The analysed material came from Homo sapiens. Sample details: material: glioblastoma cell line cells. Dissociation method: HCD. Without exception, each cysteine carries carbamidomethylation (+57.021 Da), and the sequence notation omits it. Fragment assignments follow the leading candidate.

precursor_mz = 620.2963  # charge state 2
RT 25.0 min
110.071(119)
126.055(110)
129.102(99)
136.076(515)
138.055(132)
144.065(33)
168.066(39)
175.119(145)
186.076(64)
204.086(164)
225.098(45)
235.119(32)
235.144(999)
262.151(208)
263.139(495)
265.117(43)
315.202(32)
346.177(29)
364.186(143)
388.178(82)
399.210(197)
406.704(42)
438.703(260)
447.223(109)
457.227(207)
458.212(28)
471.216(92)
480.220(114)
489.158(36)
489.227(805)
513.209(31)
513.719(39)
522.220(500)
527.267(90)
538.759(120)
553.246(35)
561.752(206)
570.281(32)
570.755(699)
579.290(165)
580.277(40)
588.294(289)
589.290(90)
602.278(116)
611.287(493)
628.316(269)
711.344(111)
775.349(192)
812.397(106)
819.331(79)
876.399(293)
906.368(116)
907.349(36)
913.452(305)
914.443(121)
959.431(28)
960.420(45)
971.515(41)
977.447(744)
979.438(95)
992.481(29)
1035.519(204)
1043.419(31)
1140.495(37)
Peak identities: [(175.12, "y1+"), (262.15, "y2+"), (399.21, "y3+"), (527.27, "y4+"), (628.32, "y5+"), (775.35, "y6+"), (388.18, "y6++"), (876.40, "y7+"), (438.70, "y7++"), (977.45, "y8+"), (489.23, "y8++"), (570.76, "y9++"), (263.14, "b2+"), (364.19, "b3+"), (812.40, "y7-CH4SO+"), (406.70, "y7-CH4SO++"), (913.45, "y8-CH4SO+"), (959.43, "y8-H2O+"), (457.23, "y8-CH4SO++"), (480.22, "y8-H2O++"), (538.76, "y9-CH4SO++"), (561.75, "y9-H2O++"), (346.18, "b3-H2O+"), (447.22, "b4-H2O+"), (960.42, "b8-H2O+"), (235.14, "a2+"), (588.29, "parent-CH4SO++"), (611.29, "parent-H2O++"), (225.10, "internal HS"), (265.12, "internal YT"), (110.07, "Imm-H"), (136.08, "Imm-Y")]
Best hit: VYTTM(+15.99)TQHSR
Match probability: 99%
Modifications: oxidation on M5
Formula: C51H82N16O18S
Mass error: +5.4 ppm
Matched intensity: 75%
Protein match: Protein AHNAK2 (AHNAK2, Q8IVF2)
Species: Homo sapiens
Measured neutral mass: 1238.578 Da